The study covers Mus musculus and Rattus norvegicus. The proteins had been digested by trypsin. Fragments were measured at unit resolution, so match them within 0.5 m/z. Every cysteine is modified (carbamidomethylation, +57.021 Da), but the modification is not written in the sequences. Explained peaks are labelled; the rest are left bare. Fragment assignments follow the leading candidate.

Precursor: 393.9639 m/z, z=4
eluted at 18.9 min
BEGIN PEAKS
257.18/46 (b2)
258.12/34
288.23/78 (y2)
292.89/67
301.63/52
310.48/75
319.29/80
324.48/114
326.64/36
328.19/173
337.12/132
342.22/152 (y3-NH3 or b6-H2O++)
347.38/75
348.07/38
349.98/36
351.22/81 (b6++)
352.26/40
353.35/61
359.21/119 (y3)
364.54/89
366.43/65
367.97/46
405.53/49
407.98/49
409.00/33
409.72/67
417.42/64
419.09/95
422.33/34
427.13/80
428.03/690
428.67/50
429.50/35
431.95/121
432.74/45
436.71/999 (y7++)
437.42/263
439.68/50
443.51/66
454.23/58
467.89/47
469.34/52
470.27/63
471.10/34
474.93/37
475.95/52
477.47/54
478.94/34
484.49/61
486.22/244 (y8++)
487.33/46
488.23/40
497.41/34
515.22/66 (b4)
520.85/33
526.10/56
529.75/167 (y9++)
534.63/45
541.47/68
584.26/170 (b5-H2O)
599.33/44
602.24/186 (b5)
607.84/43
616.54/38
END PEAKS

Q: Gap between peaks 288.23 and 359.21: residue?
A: Subtraction gives 70.98, which matches the residue mass of alanine (A) (71.04).

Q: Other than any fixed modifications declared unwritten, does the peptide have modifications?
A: No, nothing to report.

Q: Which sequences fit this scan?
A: {"KQEESVQKQEAIR": "99%"}